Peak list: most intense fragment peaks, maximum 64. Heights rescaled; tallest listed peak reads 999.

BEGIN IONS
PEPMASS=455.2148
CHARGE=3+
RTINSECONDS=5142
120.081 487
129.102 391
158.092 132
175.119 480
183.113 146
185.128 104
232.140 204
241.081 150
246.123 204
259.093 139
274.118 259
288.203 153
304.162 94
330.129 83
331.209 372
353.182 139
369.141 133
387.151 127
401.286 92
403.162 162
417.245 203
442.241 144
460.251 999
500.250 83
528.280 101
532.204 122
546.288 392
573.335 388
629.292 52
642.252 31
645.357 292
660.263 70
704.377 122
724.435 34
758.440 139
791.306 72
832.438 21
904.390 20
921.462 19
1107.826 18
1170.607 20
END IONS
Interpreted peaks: y1 = 175.119; y2 = 232.140; y3 = 331.209; y4 = 460.251; y5 = 573.335; y6 = 704.377; y7 = 832.438; b2 = 274.118; b3 = 403.162; b4 = 532.204; b5 = 660.263; b6 = 791.306; b7 = 904.390; y1-NH3 = 158.092; y4-H2O = 442.241; b5-H2O = 642.252; a2 = 246.123; int EE-H2O = 241.081; int EE = 259.093; int EEQ-H2O = 369.141; int EEQ = 387.151
Call: SWEEQMIEVGR
Est. probability: 0.99
Monoisotopic mass: 1362.6238 Da; Error: -0.9 ppm; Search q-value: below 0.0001; Protein match: Transcription factor A, mitochondrial (TFAM, Q00059); Residues: 217-227; Protein's organism: Homo sapiens

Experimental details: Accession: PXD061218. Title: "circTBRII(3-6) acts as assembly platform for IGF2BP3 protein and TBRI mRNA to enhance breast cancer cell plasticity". Source species: Homo sapiens. Sample conditions: strain: MDA-MB-231; material: cell lysate; extract: RNA pull-down with biotinylated antisense probe, on-bead tryptic digest. Peptides were produced with trypsin as the protease. Spectra from Orbitrap Exploris 480, fragmentation method HCD.